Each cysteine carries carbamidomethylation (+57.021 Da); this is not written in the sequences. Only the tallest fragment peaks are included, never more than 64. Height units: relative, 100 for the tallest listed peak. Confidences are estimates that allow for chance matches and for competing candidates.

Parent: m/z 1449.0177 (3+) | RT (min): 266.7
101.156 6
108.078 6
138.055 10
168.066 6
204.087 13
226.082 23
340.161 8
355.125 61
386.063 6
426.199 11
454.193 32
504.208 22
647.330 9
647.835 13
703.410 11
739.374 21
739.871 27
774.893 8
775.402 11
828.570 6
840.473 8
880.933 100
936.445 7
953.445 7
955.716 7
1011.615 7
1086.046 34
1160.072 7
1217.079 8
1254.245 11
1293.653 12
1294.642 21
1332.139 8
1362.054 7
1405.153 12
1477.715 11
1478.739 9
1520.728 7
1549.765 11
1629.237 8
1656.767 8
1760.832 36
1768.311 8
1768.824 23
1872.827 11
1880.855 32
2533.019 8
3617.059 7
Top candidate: ANGEVNPQYDSTFLFDNDFPALQ[+0.9840]PDAPSPGPSDHPLFQAK
ID confidence: 85%
Calculated mass: 4343.9924 Da | Matched intensity: 72% | Source protein: Galactose-1-phosphate uridylyltransferase (GALT, P07902) | Position in protein: 81-120 | Measured neutral mass: 4344.031 Da | Order not shown by the fragments: A1-N6, P7-Q8, Y9-L14, F15-N17, D18-F19, P20-Q23, P24-D25, P27-S28, P29-D33, P35-K40
Annotated peaks: 226.082 is b3-NH3, 340.161 is internal-NPQ, 355.125 is b4-NH3, 454.193 is b5-NH3, 504.208 is internal-PQYD, 647.330 is y12++, 647.835 is y12++ iso1, 703.410 is y6, 739.374 is y14++, 739.871 is y14++ iso1, 774.893 is y15++, 775.402 is y15++ iso1, 840.473 is y7, 880.933 is y17++, 936.445 is y18-H2O++, 1086.046 is y21++, 1217.079 is y23++, 1293.653 is y12, 1405.153 is y26++, 1477.715 is y14, 1760.832 is y17, 1768.311 is y32++, 1768.824 is y32++ iso1, 1880.855 is y34++

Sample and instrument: The specimen is from Homo sapiens. Conditions of this sample: fraction: 09. Digestion of the proteins employed trypsin. Acquired with HCD fragmentation.